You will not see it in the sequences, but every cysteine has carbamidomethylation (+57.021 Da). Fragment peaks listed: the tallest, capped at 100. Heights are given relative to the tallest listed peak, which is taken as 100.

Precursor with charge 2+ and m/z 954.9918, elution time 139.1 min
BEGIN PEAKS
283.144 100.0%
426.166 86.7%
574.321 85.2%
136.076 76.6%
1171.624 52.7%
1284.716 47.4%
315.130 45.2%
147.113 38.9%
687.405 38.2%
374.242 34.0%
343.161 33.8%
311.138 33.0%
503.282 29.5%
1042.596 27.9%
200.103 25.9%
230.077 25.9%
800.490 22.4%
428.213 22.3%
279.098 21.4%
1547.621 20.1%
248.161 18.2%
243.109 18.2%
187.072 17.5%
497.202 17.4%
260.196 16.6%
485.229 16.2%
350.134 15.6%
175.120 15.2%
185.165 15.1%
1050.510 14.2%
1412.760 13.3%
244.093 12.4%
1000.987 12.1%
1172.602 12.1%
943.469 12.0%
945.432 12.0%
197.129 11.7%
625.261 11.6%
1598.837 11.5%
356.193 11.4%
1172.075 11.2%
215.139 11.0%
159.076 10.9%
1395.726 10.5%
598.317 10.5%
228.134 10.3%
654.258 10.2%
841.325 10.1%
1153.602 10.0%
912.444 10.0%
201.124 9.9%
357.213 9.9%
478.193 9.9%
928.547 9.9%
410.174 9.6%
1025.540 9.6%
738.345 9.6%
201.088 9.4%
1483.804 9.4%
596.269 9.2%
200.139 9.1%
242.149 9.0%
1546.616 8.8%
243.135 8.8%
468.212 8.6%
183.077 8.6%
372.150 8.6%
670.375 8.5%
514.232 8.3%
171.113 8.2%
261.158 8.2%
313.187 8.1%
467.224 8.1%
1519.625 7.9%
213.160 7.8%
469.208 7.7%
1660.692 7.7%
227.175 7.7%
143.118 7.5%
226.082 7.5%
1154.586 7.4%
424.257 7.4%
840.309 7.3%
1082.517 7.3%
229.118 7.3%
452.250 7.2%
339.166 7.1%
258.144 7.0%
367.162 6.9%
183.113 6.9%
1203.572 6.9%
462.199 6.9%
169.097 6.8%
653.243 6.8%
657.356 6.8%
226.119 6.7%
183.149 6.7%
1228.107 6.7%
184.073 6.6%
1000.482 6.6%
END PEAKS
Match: FYDAQLENQLIAENLK
Posterior probability: 0.99
Mods: none | Formula: C86H133N21O28 | Calculated mass: 1907.9629 Da | Error: +3.2 ppm | Bond coverage: 14 of 15 | Source protein: Transmembrane protein (tag-280, Q9U3J2) | Residues: 20-35 | Protein's organism: Caenorhabditis elegans | Measured neutral mass: 1907.969 Da
Fragment matches:
imm(Y)	136.076
y(1)+	147.113
int DA-CO	159.076
int AE-H2O	183.077
int DA	187.072
int AQ	200.103
int NL-CO	200.139
int AE	201.088
int LE-CO	215.139
int EN-H2O	226.082
int LI	227.175
int NL	228.134
int QL	242.149
int NQ	243.109
int LE	243.135
int EN	244.093
y(2)+	260.196
int YD	279.098
a(2)+	283.144
b(2)+	311.138
int AQL	313.187
int DAQ	315.130
int YDA	350.134
int NQL	356.193
y(3)-NH3+	357.213
int ENQ	372.150
y(3)+	374.242
b(3)+	426.166
int DAQL	428.213
a(4)+	469.208
int YDAQ	478.193
b(4)+	497.202
y(4)+	503.282
y(5)+	574.321
b(5)+	625.261
y(6)-NH3+	670.375
y(6)+	687.405
b(6)+	738.345
y(7)+	800.490
y(8)+	928.547
y(9)+	1042.596
y(10)+	1171.624
y(11)+	1284.716
y(12)+	1412.760
y(13)+	1483.804
y(14)+	1598.837

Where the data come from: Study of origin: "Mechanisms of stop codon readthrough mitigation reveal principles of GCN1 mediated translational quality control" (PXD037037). The study covers Caenorhabditis elegans and Homo sapiens. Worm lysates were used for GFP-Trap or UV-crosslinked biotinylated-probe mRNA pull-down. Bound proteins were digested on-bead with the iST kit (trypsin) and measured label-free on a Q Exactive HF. Enzyme: trypsin. Fragment spectra were generated by HCD and measured on Q Exactive HF.